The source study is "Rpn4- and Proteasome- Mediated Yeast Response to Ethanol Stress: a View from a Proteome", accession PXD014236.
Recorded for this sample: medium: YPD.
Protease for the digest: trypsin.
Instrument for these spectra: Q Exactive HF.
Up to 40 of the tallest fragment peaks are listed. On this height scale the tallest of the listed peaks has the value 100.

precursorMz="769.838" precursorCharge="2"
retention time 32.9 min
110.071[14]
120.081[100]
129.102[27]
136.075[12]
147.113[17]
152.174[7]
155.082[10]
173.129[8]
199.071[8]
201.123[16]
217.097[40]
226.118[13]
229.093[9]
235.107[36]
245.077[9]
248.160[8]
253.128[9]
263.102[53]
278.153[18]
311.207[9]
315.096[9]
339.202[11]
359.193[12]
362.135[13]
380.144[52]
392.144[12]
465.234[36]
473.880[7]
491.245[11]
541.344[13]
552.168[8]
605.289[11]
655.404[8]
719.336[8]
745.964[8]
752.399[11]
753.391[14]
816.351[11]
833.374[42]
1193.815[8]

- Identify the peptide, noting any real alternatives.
  FDESNINNNNETK
Confidence in the match: 0.99

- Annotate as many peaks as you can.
  147.11 (y1) | 248.16 (y2) | 491.25 (y4) | 605.29 (y5) | 719.34 (y6) | 833.37 (y7) | 263.10 (b2) | 392.14 (b3) | 129.10 (y1-H2O) | 359.19 (y3-H2O) | 816.35 (y7-NH3) | 235.11 (a2) | 229.09 (internal NN) | 245.08 (internal DE) | 120.08 (Imm-F)

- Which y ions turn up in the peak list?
  y1, y2, y4, y5, y6 and y7.

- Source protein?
  J domain-containing protein APJ1 (APJ1, P53940), residues 497 to 509.

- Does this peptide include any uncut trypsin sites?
  No, none.